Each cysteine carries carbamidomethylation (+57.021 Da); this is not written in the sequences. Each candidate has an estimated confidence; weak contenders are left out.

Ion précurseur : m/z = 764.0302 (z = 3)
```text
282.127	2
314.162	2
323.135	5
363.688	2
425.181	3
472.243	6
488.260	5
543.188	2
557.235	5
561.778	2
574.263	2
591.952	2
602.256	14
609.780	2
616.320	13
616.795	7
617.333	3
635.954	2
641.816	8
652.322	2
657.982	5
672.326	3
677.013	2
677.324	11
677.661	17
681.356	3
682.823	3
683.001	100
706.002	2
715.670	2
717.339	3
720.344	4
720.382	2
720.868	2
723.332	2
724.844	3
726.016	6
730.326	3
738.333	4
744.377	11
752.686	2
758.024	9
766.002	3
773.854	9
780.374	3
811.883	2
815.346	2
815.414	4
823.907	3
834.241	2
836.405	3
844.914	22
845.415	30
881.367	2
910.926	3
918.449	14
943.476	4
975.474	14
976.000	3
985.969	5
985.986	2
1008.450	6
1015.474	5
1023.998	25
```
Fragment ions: 683.001: y17+++, 845.415: y14++ isotope, 1023.998: y17++, 844.914: y14++, 602.256: b6, 918.449: y15++, 975.474: y16++, 616.320: y5, 744.377: y6, 758.024: precursor-H2O+++, 773.854: b14++, 641.816: y11++, 726.016: y18+++, 472.243: y8++, 1008.450: b9, 488.260: y4, 323.135: b4-H2O, 1015.474: y17-NH3++, 815.414: y7, 943.476: y8, 738.333: b13++, 425.181: int NFY, 836.405: y14-NH3++, 574.263: a6
Likeliest peptide: GGEPNFYSRPNQQAQQGQQR, 0.99
PTMs: none
Calculated mass: 2289.0635 Da
Backbone bonds with an ion: 11 of 19
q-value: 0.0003
Precursor neutral mass: 2289.069 Da
Order taken from the database: Y7-R9, P10-Q12, G17-R20

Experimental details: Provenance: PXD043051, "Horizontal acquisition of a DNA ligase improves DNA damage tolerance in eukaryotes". The sample was prepared from Adineta vaga. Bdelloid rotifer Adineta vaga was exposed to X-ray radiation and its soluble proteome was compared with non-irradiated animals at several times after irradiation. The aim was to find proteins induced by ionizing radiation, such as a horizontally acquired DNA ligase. The sample: material: whole animal soluble protein extract. The digesting enzyme was trypsin. Instrument: timsTOF Pro.